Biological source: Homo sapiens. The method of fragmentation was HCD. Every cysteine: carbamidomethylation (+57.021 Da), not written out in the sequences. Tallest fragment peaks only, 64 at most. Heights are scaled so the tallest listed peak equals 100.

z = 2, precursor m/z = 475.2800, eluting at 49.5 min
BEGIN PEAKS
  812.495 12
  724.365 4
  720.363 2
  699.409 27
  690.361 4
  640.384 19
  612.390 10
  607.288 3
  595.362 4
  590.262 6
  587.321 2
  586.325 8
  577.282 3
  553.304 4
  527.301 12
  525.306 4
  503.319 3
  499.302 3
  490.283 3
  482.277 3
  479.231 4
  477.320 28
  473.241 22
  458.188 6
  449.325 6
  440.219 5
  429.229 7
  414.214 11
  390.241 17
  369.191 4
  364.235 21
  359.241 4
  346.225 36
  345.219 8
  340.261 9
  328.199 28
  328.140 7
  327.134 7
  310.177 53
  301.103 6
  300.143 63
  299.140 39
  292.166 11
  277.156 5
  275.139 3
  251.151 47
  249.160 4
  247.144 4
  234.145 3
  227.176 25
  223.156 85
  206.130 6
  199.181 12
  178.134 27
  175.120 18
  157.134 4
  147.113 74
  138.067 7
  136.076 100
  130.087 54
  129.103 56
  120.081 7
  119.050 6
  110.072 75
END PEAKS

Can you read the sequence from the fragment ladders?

With m/z 475.2800 and charge 2+, the precursor has a neutral mass of 948.545 Da.

We read the y series from the C-terminus, starting from water plus a proton (19.018):
y1 147.113: +128.095 = K
y2 310.177: +163.064 = Y
y3 473.241: +163.064 = Y
y4 586.325: +113.084 = L/I
y5 699.409: +113.084 = L/I
y6 812.495: +113.086 = L/I
MH+ exceeds the last y ion by 137.06, corresponding to H

b ions, from the N-terminus, starting at a proton (1.007):
b2 251.151: +250.144 = a gap that could be H + L/I
b3 364.235: +113.084 = L/I
b4 477.320: +113.085 = L/I
b5 640.384: +163.064 = Y
Last b -> MH+ - H2O (whole peptide): 291.16 = a gap that could be K + Y

HILLYYK, calculated mass 948.543 Da, is the peptide that was matched. The mass differences alone cannot distinguish L from I.

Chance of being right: 0.99
Fragment matches: 136.076 -> imm Y; 223.156 -> a2; 110.072 -> imm H; 147.113 -> y1; 129.103 -> y1-H2O; 130.087 -> y1-NH3; 310.177 -> y2; 251.151 -> b2; 299.140 -> int(YY-CO); 346.225 -> b3-H2O; 477.320 -> b4; 699.409 -> y5; 227.176 -> int(IL); 473.241 -> y3; 364.235 -> b3; 640.384 -> b5; 390.241 -> int(LLY); 812.495 -> y6; 199.181 -> int(IL-CO); 292.166 -> y2-H2O; 612.390 -> a5; 340.261 -> int(ILL); 586.325 -> y4; 327.134 -> int(YY); 449.325 -> a4; 440.219 -> int(LYY); 277.156 -> int(LY); 553.304 -> int(LLYY); 249.160 -> int(LY-CO)